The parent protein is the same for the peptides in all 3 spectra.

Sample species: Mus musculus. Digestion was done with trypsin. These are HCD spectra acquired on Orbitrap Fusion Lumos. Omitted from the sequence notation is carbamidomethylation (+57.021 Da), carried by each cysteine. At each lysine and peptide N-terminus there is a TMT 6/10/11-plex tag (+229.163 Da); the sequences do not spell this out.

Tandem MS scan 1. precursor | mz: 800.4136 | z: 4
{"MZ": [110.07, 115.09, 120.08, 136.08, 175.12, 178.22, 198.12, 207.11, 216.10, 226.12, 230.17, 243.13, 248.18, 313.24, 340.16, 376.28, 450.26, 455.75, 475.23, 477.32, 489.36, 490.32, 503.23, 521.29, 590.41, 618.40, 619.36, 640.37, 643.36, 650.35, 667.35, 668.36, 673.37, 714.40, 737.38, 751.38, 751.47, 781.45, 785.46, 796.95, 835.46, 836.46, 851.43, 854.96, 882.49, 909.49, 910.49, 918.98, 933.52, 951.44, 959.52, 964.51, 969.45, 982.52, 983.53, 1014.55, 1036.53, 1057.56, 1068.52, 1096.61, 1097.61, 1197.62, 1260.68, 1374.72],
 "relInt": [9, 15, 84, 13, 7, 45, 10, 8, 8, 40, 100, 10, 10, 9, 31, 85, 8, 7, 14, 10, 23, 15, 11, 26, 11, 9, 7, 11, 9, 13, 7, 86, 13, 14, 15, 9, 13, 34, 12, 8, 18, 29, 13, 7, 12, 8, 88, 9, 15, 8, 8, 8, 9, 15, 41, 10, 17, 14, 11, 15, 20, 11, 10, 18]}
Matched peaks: y1 +K = 376.28 | y2 +N = 490.32 | y3 +C = 650.35 | y4 +S = 737.38 | y5 +N = 851.43 | y6 +L = 964.51 | y10 2+ = 796.95 | y12 2+ +ED = 918.98 | b2 +GY = 450.26 | b3 +A = 521.29 | b4 +F = 668.36 | b5 +I = 781.45 | b6 +E = 910.49 | b7 +F = 1057.56 | b9-H2O = 1197.62 | a4 = 640.37 | a6 = 882.49 | IE internal = 243.13 | EDAK internal = 673.37 | immonium F = 120.08 | immonium Y = 136.08 | intact tag = 230.17
Call: GYAFIEFASFEDAKEALNSCNK
ID confidence: 0.99

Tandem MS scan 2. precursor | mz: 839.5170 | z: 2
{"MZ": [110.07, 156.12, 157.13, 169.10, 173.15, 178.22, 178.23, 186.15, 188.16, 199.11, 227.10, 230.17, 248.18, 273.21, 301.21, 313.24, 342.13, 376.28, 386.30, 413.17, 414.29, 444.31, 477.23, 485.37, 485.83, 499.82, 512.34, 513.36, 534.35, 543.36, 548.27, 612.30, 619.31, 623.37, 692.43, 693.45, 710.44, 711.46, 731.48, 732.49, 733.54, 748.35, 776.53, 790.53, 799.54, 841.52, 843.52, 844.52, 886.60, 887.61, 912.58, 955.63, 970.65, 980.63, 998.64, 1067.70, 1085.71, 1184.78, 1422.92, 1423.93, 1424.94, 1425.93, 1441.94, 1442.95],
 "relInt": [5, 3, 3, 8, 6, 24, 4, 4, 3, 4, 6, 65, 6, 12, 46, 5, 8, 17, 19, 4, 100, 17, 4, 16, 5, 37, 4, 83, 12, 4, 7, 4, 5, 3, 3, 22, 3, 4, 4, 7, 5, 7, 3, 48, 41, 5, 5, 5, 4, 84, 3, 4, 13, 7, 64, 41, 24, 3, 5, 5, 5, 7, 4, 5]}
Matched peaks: y1 +K = 376.28 | y2 +K = 733.54 | y4 +PG = 887.61 | y4 2+ = 444.31 | b1 +A = 301.21 | b2 +L = 414.29 | b3 +V = 513.36 | y5-H3PO4 = 970.65 | y5-H3PO4 2+ = 485.83 | y6-H3PO4 = 1067.70 | y6-H3PO4 2+ = 534.35 | b5-H3PO4 = 693.45 | a1 = 273.21 | a2 = 386.30 | a3 = 485.37 | parent-H3PO4 2+ = 790.53 | PGK internal = 512.34 | intact tag = 230.17
Call: ALVPT(+79.97)PGKK
ID confidence: 0.99

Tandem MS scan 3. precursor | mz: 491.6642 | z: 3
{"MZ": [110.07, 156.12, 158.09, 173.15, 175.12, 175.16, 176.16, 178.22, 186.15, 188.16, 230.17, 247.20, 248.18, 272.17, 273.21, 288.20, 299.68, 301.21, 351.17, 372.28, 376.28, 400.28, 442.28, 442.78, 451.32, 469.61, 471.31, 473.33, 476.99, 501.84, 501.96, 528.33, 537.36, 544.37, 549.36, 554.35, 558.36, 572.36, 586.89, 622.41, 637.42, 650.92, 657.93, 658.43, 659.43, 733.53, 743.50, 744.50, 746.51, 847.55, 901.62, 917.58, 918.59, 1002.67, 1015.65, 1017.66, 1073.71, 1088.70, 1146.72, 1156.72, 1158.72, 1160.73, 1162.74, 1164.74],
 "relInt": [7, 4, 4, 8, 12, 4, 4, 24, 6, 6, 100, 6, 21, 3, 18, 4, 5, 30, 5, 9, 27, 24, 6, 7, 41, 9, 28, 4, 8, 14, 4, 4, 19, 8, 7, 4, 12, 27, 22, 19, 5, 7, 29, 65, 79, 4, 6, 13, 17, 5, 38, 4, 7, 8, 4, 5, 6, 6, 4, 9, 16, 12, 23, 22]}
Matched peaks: y1 +K = 376.28 | y2 +K = 733.53 | y4 +PA = 901.62 | y4 2+ = 451.32 | y5 +T = 1002.67 | y5 2+ = 501.84 | y6 +A = 1073.71 | y6 2+ = 537.36 | y7 2+ +V = 586.89 | b1 +A = 301.21 | b2 +V = 400.28 | b3 +A = 471.31 | b4 +T = 572.36 | b7 2+ +PAK = 549.36 | b4-H2O = 554.35 | a1 = 273.21 | a2 = 372.28 | a4 = 544.37 | intact tag = 230.17
Call: AVATPAKK
ID confidence: 0.99

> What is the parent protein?
Nucleolin (Ncl, P09405).

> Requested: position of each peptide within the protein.
AVATPAKK (89-96), ALVPTPGKK (117-125), GYAFIEFASFEDAKEALNSCNK (525-546).

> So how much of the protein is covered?
6% of the sequence (39 out of 707 residues).